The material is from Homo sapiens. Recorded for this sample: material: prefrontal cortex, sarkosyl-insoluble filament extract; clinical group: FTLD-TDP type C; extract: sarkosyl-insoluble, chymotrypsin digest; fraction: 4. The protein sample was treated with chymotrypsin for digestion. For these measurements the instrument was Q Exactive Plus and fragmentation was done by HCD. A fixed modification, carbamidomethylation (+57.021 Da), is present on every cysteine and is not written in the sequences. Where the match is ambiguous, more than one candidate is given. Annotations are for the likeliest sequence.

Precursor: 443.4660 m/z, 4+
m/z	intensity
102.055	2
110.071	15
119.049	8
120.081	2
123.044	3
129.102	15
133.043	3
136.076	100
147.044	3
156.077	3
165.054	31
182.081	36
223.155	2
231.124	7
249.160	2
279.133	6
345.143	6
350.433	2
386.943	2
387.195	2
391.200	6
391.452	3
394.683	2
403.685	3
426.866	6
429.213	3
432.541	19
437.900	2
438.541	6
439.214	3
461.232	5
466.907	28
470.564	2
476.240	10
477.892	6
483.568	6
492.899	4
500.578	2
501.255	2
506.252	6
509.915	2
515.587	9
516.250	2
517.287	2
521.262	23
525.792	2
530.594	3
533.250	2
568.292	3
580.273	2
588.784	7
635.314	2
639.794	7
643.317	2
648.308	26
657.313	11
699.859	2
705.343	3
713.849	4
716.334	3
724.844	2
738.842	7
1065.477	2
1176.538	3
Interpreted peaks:
102.06 immonium E
110.07 immonium H
133.04 a1
136.08 immonium Y
182.08 y1
345.14 y2
394.68 b6-H2O(2+)
403.69 b6(2+)
438.54 b10(3+)
439.21 parent-NH3(4+)
476.24 b11(3+)
517.29 internal-TRMK
530.59 b12(3+)
580.27 b9-NH3(2+)
588.78 b9(2+)
648.31 b10-H2O(2+)
657.31 b10(2+)
705.34 b11-NH3(2+)
713.85 b11(2+)
Likeliest peptide: CTRMKENQKHIYY [probable, 90%]
PTMs: only the fixed ones
Chemical formula: C76H119N23O22S2
Calculated mass: 1769.8341 Da
Precursor error: +0.4 ppm
Intensity explained: 48%
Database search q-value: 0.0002
From protein: Heat shock protein HSP 90-alpha (HSP90AA1, P07900)
Protein positions: 481-493
Species: Homo sapiens
Measured neutral mass: 1769.835 Da
Order not shown by the fragments: C1-E6, N7-K9